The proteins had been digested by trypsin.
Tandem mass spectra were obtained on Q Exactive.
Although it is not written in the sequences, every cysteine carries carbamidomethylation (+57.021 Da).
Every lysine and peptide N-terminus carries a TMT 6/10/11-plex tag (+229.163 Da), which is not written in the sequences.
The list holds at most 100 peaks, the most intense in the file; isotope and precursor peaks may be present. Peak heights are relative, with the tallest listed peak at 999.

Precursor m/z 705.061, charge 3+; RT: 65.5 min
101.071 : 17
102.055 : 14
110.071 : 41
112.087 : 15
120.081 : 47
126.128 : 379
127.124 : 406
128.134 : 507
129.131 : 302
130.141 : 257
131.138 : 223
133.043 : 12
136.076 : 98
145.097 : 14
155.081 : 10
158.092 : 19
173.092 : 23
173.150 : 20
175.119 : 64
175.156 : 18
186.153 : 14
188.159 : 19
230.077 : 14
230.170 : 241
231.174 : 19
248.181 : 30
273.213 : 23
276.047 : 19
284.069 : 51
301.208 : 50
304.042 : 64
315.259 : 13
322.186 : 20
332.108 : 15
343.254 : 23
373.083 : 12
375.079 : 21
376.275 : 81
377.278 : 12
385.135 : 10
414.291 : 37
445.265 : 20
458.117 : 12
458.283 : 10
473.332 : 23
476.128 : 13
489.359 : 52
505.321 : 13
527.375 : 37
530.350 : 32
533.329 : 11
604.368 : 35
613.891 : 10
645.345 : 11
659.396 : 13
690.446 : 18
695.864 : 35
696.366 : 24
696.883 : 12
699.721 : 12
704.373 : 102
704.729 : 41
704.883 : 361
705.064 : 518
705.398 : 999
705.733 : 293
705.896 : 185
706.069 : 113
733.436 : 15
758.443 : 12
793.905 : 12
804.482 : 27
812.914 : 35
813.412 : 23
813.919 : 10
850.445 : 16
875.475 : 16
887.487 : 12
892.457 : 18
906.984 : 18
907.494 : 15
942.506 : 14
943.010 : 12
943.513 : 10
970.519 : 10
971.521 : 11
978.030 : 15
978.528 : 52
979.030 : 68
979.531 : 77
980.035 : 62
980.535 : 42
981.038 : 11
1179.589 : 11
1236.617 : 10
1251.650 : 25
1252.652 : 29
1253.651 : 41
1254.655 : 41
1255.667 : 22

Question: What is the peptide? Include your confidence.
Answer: AILYNYQEREDIK
Confidence: high, 99%

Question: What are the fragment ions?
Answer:
ion	m/z
y1	376.275
y2	489.359
y4	733.436
y5(2+)	445.265
y10(2+)	793.905
y11(2+)	850.445
y12(2+)	906.984
b1	301.208
b2	414.291
b3	527.375
b5	804.482
b11(2+)	812.914
a1	273.213
prec(3+)	705.064
imm. Q	101.071
imm. E	102.055
imm. R-17	112.087
imm. Y	136.076
tag ion	230.170
reporter	126.128
reporter	127.124
reporter	128.134
reporter	129.131
reporter	130.141
reporter	131.138
tag ion iso1	231.174
y1 iso1	377.278
prec(3+) iso1	705.398
prec(3+) iso2	705.733
prec(3+) iso3	706.069
b11(2+) iso1	813.412
b11(2+) iso2	813.919
y12(2+) iso1	907.494

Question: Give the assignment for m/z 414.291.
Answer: m/z: 414.291 | Ion: b2 | Description: the first 2 residues (AI), charge 1+

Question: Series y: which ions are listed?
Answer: y1, y2, y4, y5, y10, y11 and y12.

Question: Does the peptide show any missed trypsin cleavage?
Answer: The missed-cleavage count is 1, with no cut after R9.